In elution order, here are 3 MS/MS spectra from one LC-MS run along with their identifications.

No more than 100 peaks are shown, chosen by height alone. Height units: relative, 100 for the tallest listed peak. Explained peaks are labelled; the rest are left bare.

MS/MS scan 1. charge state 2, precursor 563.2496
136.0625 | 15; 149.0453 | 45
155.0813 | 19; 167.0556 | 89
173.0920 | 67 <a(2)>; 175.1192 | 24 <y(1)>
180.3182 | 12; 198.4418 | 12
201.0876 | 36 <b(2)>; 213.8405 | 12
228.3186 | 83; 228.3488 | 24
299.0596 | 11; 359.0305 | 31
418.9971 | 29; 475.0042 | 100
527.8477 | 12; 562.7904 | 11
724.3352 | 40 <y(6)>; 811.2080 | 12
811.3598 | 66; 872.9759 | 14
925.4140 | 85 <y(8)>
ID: AENSGNNTYR, probability 90%

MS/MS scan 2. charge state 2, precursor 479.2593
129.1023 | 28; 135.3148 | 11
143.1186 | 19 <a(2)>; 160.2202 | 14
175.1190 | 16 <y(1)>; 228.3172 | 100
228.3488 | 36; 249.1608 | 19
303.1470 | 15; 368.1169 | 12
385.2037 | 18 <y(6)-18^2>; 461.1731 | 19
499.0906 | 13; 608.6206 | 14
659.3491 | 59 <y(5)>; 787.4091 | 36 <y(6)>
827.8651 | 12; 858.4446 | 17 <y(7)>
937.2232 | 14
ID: VAQEQNLR, probability 90%

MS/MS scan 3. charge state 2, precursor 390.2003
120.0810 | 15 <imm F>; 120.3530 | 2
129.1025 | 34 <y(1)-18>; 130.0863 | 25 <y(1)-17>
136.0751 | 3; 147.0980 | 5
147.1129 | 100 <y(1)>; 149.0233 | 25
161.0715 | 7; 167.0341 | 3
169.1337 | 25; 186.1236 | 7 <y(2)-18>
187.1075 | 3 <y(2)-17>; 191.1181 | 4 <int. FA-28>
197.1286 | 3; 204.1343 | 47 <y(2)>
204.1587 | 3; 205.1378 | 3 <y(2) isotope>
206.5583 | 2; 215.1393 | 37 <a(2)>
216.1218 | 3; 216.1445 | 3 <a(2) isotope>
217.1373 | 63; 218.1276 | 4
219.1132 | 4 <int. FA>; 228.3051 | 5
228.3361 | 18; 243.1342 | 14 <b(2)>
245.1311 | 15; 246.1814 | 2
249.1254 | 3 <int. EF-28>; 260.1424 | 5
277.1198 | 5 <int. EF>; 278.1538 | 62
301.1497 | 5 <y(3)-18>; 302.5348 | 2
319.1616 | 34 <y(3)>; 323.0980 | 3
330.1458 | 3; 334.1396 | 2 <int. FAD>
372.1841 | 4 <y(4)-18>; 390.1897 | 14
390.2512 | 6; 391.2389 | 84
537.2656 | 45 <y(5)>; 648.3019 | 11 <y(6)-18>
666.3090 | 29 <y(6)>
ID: IEFADGK, probability 90%

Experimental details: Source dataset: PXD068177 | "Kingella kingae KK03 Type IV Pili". Origin (species): Kingella kingae PYKK081. Pili sheared from plate-grown bacteria, ultracentrifuged and ammonium sulfate precipitated; PreOmics iST in-solution LysC/trypsin digestion; nano UPLC on Orbitrap Exploris 480, data-dependent acquisition; MaxQuant search. Sample conditions: strain: KK03; genotype: wild type; material: purified type IV pili; medium: chocolate agar. The digest was prepared with trypsin. The peptides were measured on Orbitrap Exploris 480.